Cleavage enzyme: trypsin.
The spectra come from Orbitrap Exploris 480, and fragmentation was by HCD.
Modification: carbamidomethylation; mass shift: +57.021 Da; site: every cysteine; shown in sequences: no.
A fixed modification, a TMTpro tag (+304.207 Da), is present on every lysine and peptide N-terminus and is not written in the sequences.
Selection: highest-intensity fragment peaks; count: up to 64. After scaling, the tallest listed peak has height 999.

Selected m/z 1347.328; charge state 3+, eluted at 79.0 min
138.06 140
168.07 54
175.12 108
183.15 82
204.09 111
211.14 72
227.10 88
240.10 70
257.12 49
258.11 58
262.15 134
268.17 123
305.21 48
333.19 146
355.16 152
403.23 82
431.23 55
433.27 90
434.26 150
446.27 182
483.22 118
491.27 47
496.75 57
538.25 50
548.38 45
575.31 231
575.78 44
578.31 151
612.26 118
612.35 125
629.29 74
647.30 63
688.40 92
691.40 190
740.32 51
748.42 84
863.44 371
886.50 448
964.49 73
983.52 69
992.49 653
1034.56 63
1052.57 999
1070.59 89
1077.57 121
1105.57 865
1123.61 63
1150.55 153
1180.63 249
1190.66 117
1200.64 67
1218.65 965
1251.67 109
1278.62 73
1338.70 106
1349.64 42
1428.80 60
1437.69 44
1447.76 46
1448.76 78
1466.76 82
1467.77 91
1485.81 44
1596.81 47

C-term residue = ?
Arginine (R).

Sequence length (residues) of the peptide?
36 residues.

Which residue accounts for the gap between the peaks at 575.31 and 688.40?
The peaks are 113.09 apart, matching leucine or isoleucine (L/I) with residue mass 113.08.

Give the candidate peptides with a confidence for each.
EGSLGDELLPLGYSEPEQQEGASAGAPS[Phospho]PTLELASR, probability 90%

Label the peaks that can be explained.
175.12 -> y(1)+ | 183.15 -> int. LP-CO | 211.14 -> int. LP | 227.10 -> int. EP | 240.10 -> int. EQ-H2O | 257.12 -> int. QQ | 258.11 -> int. EQ | 262.15 -> y(2)+ | 268.17 -> int. PLG | 305.21 -> intact tag | 333.19 -> y(3)+ | 355.16 -> int. PEQ | 431.23 -> int. PLGY | 434.26 -> b(1)+ | 446.27 -> y(4)+ | 483.22 -> int. PEQQ | 491.27 -> b(2)+ | 575.31 -> y(5)+ | 575.78 -> y(10)++ | 578.31 -> b(3)+ | 612.26 -> int. PEQQE | 647.30 -> int. PLGYSE | 688.40 -> y(6)+ | 691.40 -> b(4)+ | 748.42 -> b(5)+ | 863.44 -> b(6)+ | 886.50 -> y(8)+ | 964.49 -> a(7)+ | 992.49 -> b(7)+ | 1052.57 -> y(10)-H3PO4+ | 1077.57 -> a(8)+ | 1105.57 -> b(8)+ | 1123.61 -> y(11)-H3PO4+ | 1150.55 -> y(10)+ | 1180.63 -> y(12)-H3PO4+ | 1190.66 -> a(9)+ | 1200.64 -> b(9)-H2O+ | 1218.65 -> b(9)+ | 1251.67 -> y(13)-H3PO4+ | 1278.62 -> y(12)+ | 1338.70 -> y(14)-H3PO4+ | 1349.64 -> y(13)+ | 1428.80 -> b(11)+ | 1466.76 -> y(16)-H3PO4+ | 1467.77 -> y(16)-H3PO4+ iso1 | 1485.81 -> b(12)+

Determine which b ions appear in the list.
b1, b2, b3, b4, b5, b6, b7, b8, b9, b11 and b12.

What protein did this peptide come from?
BTB/POZ domain-containing protein KCTD12 (KCTD12, Q96CX2), residues 149 to 184.